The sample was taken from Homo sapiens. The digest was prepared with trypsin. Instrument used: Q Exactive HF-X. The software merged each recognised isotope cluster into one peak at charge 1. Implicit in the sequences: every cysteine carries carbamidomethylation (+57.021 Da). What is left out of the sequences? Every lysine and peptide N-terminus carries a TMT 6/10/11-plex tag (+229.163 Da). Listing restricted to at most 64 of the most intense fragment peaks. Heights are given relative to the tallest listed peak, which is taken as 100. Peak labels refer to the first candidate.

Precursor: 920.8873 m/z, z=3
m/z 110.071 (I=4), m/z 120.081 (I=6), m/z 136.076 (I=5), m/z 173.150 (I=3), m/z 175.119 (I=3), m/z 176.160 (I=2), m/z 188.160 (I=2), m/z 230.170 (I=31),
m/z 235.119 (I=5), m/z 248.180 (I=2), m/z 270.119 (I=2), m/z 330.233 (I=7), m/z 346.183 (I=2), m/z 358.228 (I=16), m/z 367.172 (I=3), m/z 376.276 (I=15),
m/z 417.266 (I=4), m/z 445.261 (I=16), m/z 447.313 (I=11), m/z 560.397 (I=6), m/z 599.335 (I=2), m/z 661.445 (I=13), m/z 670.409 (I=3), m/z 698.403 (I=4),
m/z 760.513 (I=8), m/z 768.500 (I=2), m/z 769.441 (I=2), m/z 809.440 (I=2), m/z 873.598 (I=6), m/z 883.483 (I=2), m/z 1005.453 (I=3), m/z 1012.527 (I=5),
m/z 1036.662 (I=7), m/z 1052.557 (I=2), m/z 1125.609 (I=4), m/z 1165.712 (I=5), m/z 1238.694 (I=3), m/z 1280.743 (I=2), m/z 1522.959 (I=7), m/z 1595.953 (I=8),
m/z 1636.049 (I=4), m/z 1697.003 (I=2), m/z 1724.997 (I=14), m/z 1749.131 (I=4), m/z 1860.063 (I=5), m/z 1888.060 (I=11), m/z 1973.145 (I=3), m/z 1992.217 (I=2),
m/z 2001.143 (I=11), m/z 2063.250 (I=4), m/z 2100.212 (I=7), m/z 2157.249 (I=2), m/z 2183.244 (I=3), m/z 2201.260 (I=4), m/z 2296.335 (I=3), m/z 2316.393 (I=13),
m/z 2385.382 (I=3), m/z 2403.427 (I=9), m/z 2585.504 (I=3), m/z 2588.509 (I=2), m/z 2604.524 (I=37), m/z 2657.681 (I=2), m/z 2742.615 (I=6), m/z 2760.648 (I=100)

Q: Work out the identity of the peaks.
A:
376.276 y1
447.313 y2
560.397 y3
661.445 y4
760.513 y5
873.598 y6
1036.662 y7
1165.712 y8
1522.959 y9
1636.049 y10
1749.131 y11
1992.217 y13
2063.250 y14
2316.393 y17
2403.427 y18
358.228 b1
445.261 b2
599.335 b4
698.403 b5
769.441 b6
883.483 b7
1012.527 b8
1125.609 b9
1238.694 b10
1595.953 b11
1724.997 b12
1888.060 b13
2001.143 b14
2100.212 b15
2201.260 b16
2385.382 b18
2183.244 b16-H2O
2296.335 b17-H2O
330.233 a1
417.266 a2
670.409 a5
1697.003 a12
1860.063 a13
1973.145 a14
2760.648 parent
136.076 Imm-Y
230.170 whole tag

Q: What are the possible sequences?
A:
1. QSPGVANELLKEYLVTLAK, 0.99